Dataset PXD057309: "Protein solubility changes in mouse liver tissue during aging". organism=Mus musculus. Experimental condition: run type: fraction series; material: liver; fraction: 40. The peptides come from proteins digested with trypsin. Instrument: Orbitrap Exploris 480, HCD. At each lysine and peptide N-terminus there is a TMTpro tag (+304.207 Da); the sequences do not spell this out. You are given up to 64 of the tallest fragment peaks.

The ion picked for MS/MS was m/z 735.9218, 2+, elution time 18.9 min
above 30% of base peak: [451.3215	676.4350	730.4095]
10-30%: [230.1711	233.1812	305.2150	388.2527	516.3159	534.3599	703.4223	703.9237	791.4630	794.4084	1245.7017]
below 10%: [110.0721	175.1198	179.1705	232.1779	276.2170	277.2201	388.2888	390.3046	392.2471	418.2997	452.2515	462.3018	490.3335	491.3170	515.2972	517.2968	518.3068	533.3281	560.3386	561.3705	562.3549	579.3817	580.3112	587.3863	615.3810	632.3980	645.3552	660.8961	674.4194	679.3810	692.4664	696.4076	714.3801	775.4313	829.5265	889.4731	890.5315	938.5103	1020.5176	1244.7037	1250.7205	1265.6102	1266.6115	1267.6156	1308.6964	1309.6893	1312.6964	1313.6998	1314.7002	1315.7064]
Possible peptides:
  M(ox)QVDPQK selected as M+1 90%
Modifications: oxidation on M1 | Calculated monoisotopic mass: 1468.8205 Da | Share of listed intensity explained: 55% | Bonds covered: 6 of 6 | Measured neutral mass: 1469.829 Da (M+1 peak)
Assignments: {"305.2150": "whole tag", "451.3215": "y1", "452.2515": "b1", "516.3159": "b2-64", "561.3705": "y2-18", "562.3549": "y2-17", "579.3817": "y2", "580.3112": "b2", "615.3810": "b3-64", "676.4350": "y3", "679.3810": "b3", "703.4223": "prec-64^2", "703.9237": "prec-64^2 isotope", "730.4095": "b4-64", "791.4630": "y4", "794.4084": "b4", "890.5315": "y5"}